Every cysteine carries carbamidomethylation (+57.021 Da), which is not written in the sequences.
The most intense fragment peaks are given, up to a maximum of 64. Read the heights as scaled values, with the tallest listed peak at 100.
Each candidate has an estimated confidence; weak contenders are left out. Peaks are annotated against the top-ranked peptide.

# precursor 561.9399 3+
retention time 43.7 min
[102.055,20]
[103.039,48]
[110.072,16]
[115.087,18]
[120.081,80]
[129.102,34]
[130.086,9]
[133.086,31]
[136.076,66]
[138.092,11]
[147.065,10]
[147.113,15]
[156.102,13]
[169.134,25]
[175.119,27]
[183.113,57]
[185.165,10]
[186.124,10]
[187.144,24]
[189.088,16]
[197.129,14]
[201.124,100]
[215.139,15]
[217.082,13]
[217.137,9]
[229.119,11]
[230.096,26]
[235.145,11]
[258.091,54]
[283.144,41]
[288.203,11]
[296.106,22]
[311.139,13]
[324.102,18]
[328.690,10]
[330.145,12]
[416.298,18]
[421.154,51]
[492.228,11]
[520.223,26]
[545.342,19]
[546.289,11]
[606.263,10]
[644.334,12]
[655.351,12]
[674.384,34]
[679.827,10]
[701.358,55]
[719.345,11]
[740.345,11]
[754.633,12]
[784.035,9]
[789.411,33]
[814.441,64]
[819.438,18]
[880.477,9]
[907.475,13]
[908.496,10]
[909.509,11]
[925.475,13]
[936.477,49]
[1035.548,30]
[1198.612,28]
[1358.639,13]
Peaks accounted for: 147.113 y1 +K, 416.298 y3 +LR, 545.342 y4 +E, 674.384 y5 +E, 789.411 y6 +D, 936.477 y7 +F, 1035.548 y8 +V, 1198.612 y9 +Y, 1358.639 y10 +C, 679.827 y10++, 229.119 b2 +EV, 129.102 y1-H2O, 130.086 y1-NH3, 328.690 y5-H2O++, 719.345 y11-H2O++, 102.055 a1, 201.124 a2, 421.154 int. PCY, 520.223 int. VPCY, 120.081 Imm-F, 136.076 Imm-Y
Candidate sequences:
  EVPCYVFDEELRK [99%]
Chemical formula: C75H114N18O24S | Intensity explained: 44% | Bonds covered: 10 of 12 | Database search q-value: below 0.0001 | Species: Homo sapiens | Neutral mass: 1682.798 Da

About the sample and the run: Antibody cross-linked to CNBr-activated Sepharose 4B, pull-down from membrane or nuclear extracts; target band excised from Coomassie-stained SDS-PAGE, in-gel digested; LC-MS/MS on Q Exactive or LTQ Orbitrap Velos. Sample details: material: SDS-PAGE gel band of immunoprecipitate; treatment: immunoprecipitation with monoclonal antibody; extract: antibody pull-down, in-gel digest. The proteins underwent trypsin digestion. Fragmentation technique: HCD.